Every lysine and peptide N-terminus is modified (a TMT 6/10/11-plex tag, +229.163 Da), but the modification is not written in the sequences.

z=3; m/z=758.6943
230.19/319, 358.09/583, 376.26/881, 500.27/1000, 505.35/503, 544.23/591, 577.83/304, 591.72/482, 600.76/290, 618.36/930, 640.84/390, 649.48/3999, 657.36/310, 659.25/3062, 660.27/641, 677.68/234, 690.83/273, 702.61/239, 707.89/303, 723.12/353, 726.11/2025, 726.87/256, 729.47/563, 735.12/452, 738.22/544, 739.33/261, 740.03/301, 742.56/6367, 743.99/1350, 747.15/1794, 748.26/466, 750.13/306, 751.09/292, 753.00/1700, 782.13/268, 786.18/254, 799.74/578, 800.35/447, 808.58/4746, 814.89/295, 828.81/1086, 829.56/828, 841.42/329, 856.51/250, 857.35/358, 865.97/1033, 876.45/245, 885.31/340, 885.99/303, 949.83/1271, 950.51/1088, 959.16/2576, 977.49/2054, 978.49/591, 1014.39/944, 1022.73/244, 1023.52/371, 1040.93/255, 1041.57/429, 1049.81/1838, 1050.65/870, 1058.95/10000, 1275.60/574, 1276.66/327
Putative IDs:
1. QGEDNSTAQDTEELEK and a sodium ion in place of a proton (+21.982 Da), position not fixed by the fragments: 90%
Protein match: Protein LYRIC (MTDH, Q86UE4)
Location: 452-467
Neutral mass: 2273.061 Da
Identified fragments: 376.26 = y1 | 505.35 = y2 | 618.36 = y3 | 876.45 = y5 | 977.49 = y6 | 657.36 = y9^2 | 707.89 = y10^2 | 808.58 = y12^2 | 865.97 = y13^2 | 959.16 = y15^2 | 358.09 = b1 | 544.23 = b3 | 659.25 = b4 | 649.48 = b10^2 | 828.81 = b13^2 | 885.31 = b14^2 | 729.47 = y4-H2O | 742.56 = y11-H2O^2 | 1014.39 = b8-H2O | 690.83 = b11-H2O^2 | 949.83 = b15^2 or y15-H2O^2 | 753.00 = parent-H2O^3 | 660.27 = b4 13C | 978.49 = y6 13C

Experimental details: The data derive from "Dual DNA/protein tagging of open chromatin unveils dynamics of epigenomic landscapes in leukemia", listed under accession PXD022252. Sample species: Homo sapiens. The sample: material: nuclear lysate; extract: streptavidin enrichment of biotin-tagged chromatin proteins. The peptides result from digestion with trypsin. Recorded with CID fragmentation (instrument: LTQ Orbitrap). Low-resolution MS/MS; allow 0.5 m/z on fragment masses.